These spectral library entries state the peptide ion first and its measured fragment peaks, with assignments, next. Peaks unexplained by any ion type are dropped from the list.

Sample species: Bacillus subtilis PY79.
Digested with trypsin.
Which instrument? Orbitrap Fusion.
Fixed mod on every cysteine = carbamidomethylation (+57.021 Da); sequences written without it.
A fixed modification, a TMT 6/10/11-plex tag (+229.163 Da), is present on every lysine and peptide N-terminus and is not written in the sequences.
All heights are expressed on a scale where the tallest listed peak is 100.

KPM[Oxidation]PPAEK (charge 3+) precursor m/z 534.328
230.171	74	whole tag
376.277	19	y_1+
505.320	13	y_2+
559.435	62	a_1+
576.357	15	y_3+
587.430	50	b_1+
656.487	8	a_2+
673.409	52	y_4+
684.484	10	b_2+
767.519	42	b_3-CH4SO+
770.463	100	y_5+
831.519	12	b_3+
853.497	6	y_6-CH4SO+
864.573	6	b_4-CH4SO+
950.552	23	y_7-CH4SO+
1014.545	6	y_7+
1032.661	4	b_6-CH4SO+
1161.708	5	b_7-CH4SO+
1600.969	34	precursor+
Confidence: very high

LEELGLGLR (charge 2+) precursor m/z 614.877
175.119	13	y_1+
230.171	35	whole tag
271.178	2	y_2-NH3+
288.203	1	y_2+
315.261	5	a_1+
328.199	3	y_3-NH3+
343.255	7	b_1+
444.304	2	a_2+
472.299	6	b_2+
515.334	2	y_5+
573.346	2	a_3+
601.342	10	b_3+
628.417	8	y_6+
714.432	11	b_4+
757.460	6	y_7+
771.448	18	b_5+
856.538	3	a_6+
868.495	1	y_8-H2O+
884.533	6	b_6+
886.503	8	y_8+
941.554	14	b_7+
1228.750	100	precursor+
Confidence: very high